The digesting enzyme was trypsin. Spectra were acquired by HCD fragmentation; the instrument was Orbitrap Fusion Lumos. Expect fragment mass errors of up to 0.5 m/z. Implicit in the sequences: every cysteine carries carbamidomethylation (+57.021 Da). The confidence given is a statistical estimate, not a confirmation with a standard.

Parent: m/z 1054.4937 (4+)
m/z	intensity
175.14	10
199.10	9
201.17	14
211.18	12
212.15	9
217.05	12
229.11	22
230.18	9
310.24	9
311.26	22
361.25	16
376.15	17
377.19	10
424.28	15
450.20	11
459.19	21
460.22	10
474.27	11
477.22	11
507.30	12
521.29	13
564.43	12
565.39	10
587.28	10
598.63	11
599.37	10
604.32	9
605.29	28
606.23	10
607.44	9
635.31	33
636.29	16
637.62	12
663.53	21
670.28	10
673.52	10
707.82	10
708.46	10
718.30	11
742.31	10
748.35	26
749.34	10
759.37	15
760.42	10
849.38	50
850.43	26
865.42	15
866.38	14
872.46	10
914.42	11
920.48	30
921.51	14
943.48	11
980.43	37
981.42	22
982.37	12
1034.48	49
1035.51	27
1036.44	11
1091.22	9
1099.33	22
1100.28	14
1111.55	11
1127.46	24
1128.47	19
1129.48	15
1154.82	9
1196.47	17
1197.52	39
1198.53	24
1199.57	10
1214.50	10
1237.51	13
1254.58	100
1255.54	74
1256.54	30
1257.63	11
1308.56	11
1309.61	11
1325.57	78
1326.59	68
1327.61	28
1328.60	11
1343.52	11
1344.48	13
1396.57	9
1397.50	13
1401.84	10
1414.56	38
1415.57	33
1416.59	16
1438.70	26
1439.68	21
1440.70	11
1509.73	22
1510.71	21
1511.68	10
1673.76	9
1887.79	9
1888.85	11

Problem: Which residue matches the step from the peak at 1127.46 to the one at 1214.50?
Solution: The difference is 87.04, which corresponds to serine (S), residue mass 87.03.

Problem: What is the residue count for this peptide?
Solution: Length: 37 residues.

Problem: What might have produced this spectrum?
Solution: NPVYEDFDFSEAPMFTQPLVNTYAIAGYNATLNCSVR
Confidence in the match: secure, 99%

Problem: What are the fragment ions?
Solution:
| m/z | ion |
|---|---|
| 175.14 | y1 |
| 361.25 | y3 |
| 521.29 | y4 |
| 635.31 | y5 |
| 748.35 | y6 |
| 849.38 | y7 |
| 920.48 | y8 |
| 1034.48 | y9 |
| 1197.52 | y10 |
| 599.37 | y10²⁺ |
| 1254.58 | y11 |
| 1325.57 | y12 |
| 1438.70 | y13 |
| 1509.73 | y14 |
| 1887.79 | y17 |
| 1099.33 | y20²⁺ |
| 311.26 | b3 |
| 474.27 | b4 |
| 718.30 | b6 |
| 865.42 | b7 |
| 980.43 | b8 |
| 1127.46 | b9 |
| 1214.50 | b10 |
| 1343.52 | b11 |
| 1414.56 | b12 |
| 1237.51 | y11-NH3 |
| 1308.56 | y12-NH3 |
| 1196.47 | b10-H2O |
| 1396.57 | b12-H2O |
| 1397.50 | b12-NH3 |
| 636.29 | y5 iso1 |
| 749.34 | y6 iso1 |
| 850.43 | y7 iso1 |
| 921.51 | y8 iso1 |
| 981.42 | b8 iso1 |
| 1035.51 | y9 iso1 |
| 1128.47 | b9 iso1 |
| 1198.53 | y10 iso1 |
| 1255.54 | y11 iso1 |
| 1309.61 | y12-NH3 iso1 |
| 1326.59 | y12 iso1 |
| 1415.57 | b12 iso1 |
| 1439.68 | y13 iso1 |
| 1510.71 | y14 iso1 |
| 1888.85 | y17 iso1 |